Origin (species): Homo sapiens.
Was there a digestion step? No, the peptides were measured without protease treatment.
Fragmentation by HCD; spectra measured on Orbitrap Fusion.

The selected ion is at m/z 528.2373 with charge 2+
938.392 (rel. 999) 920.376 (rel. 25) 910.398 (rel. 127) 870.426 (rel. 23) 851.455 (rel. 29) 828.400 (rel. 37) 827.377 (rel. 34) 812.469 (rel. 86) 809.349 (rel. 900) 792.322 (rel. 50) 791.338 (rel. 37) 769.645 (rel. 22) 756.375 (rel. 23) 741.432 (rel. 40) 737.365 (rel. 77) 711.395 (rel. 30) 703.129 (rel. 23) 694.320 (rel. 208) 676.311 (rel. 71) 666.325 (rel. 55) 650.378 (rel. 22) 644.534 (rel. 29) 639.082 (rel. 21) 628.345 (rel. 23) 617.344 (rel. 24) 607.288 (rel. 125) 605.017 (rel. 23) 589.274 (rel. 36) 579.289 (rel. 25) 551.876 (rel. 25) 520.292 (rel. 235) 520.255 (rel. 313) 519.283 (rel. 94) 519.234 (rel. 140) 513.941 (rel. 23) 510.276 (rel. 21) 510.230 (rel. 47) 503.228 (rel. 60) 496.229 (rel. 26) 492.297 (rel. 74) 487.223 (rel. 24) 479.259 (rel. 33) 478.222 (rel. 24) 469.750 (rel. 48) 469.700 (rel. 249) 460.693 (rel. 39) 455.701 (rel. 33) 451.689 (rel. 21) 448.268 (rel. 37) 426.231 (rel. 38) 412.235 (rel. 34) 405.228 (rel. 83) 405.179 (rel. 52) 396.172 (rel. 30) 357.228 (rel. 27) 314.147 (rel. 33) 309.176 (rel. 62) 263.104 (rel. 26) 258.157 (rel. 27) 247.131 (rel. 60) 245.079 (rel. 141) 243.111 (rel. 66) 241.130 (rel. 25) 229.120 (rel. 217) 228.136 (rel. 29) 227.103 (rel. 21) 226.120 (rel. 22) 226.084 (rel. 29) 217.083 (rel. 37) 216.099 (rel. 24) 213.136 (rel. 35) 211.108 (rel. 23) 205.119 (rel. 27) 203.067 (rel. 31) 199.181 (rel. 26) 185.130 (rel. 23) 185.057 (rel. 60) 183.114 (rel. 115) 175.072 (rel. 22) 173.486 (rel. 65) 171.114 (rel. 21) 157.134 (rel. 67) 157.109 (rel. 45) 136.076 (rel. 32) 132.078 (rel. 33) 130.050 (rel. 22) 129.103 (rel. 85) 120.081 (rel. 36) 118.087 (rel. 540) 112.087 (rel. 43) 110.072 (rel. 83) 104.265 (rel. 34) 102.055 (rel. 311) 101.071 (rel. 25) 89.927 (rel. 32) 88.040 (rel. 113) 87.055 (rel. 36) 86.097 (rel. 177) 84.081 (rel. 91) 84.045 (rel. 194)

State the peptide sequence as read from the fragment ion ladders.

The precursor sits at m/z 528.2373 with charge 2+, so the neutral mass is 1054.460 Da.

b ions read from the N-terminal end; the starting point is a proton (1.007):
b2 258.157: +257.150 = a gap consistent with E + K, or R + T
b3 405.228: +147.071 = F
b4 520.255: +115.027 = D
b5 607.288: +87.033 = S
b6 694.320: +87.032 = S
b7 809.349: +115.029 = D
b8 938.392: +129.043 = E
Gap from the last b ion to MH+ - H2O: 99.06 = V

From these steps alone: <gap 257.150>FDSSDEV.

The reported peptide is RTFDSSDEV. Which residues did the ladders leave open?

257.150 Da is RT, whose residues add up to 257.149.
The whole peptide comes to 1054.457 Da, against 1054.460 measured.

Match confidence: 0.99
Marked peaks:
* 84.045 = Imm-E-H2O
* 88.040 = Imm-D
* 102.055 = Imm-E
* 112.087 = Imm-R-NH3
* 118.087 = y1
* 120.081 = Imm-F
* 175.072 = int SS
* 185.057 = int DS-H2O
* 203.067 = int DS
* 217.083 = int DE-CO
* 229.120 = y2-H2O
* 241.130 = b2-NH3
* 245.079 = int DE
* 247.131 = y2
* 258.157 = b2
* 263.104 = int FD
* 396.172 = b7-H2O++
* 405.179 = b7++
* 405.228 = b3
* 460.693 = b8-H2O++
* 469.700 = b8++
* 503.228 = b4-NH3
* 519.234 = parent-H2O++
* 520.255 = b4
* 579.289 = a5
* 589.274 = b5-H2O
* 607.288 = b5
* 666.325 = a6
* 676.311 = b6-H2O
* 694.320 = b6
* 791.338 = b7-H2O
* 792.322 = b7-NH3
* 809.349 = b7
* 910.398 = a8
* 920.376 = b8-H2O
* 938.392 = b8
Likely interfering peptide: NQAIRQPEV (2+, m/z 527.79): b2 243.111, b3 314.147, y5 628.345, b6 711.395, y6 741.432, y7 812.469